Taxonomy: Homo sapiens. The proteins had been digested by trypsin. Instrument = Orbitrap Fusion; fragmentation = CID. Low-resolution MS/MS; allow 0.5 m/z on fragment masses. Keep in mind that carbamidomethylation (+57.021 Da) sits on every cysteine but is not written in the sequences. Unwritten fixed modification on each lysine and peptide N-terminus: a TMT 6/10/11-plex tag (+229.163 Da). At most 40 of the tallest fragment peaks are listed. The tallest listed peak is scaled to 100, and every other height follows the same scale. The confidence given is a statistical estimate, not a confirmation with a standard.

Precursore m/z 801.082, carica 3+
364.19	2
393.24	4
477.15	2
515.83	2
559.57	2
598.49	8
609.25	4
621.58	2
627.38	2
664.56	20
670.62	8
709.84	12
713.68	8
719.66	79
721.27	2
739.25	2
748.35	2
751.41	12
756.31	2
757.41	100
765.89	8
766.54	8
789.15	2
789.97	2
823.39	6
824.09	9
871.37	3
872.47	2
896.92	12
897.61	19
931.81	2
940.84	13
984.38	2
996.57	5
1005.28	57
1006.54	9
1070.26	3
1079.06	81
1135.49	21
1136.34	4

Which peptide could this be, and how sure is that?
KLDTNSDGQLDFSEFLN (0.99)

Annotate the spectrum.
{"y3": 393.24, "b5++": 515.83, "y5": 609.25, "b9++": 709.84, "y6": 756.31, "b10++": 765.89, "b11++": 823.39, "y7": 871.37, "y7 iso1": 872.47, "b12++": 896.92, "b13++": 940.84, "y8": 984.38, "b14++": 1005.28, "b16++": 1135.49}

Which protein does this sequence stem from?
Protein S100-A11 (S100A11, P31949), residues 66 to 82.

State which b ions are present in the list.
b5, b9, b10, b11, b12, b13, b14 and b16.

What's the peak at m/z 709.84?
m/z 709.84 is identified as b9++, representing the first 9 residues (KLDTNSDGQ), charge 2+.